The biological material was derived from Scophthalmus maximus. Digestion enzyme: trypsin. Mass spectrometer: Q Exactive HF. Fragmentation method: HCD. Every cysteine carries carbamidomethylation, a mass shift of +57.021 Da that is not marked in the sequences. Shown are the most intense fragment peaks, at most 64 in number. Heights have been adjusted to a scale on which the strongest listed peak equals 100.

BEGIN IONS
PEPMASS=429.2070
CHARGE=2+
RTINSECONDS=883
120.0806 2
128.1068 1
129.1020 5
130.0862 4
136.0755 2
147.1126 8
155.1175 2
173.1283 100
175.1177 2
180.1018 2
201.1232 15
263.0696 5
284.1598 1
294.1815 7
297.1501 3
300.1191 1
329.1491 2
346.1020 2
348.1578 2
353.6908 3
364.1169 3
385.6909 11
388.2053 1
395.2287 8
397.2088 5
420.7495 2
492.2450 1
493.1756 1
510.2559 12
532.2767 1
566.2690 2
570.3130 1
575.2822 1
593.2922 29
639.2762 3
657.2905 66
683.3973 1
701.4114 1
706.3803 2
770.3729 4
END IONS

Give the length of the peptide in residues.
A total of 7 residues.

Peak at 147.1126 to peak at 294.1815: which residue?
They sit 147.0689 apart, and that matches phenylalanine (F) (residue mass 147.0684).

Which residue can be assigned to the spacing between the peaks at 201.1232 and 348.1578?
The spacing comes out at 147.0346. That corresponds to methionine (M) with oxidation, residue mass 147.0354.

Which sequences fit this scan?
SLM(ox)DTFK
How sure: 99%

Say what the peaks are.
147.1126 y(1), 294.1815 y(2), 395.2287 y(3), 510.2559 y(4), 657.2905 y(5), 329.1491 y(5)^2+, 770.3729 y(6), 385.6909 y(6)^2+, 201.1232 b(2), 348.1578 b(3), 129.1020 y(1)-18, 130.0862 y(1)-17, 492.2450 y(4)-18, 593.2922 y(5)-64, 639.2762 y(5)-18, 297.1501 y(5)-64^2+, 706.3803 y(6)-64, 353.6908 y(6)-64^2+, 284.1598 b(3)-64, 173.1283 a(2), 397.2088 precursor-64^2+, 263.0696 internal-M(ox)D, 364.1169 internal-M(ox)DT, 120.0806 immonium F

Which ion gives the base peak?
The signal at m/z 173.1283 corresponds to a(2), namely the first 2 residues (SL), charge 1+, minus CO.

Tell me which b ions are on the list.
b2 and b3.

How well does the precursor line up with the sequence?
That is an error of -0.7 ppm, since the calculated m/z is 429.2073.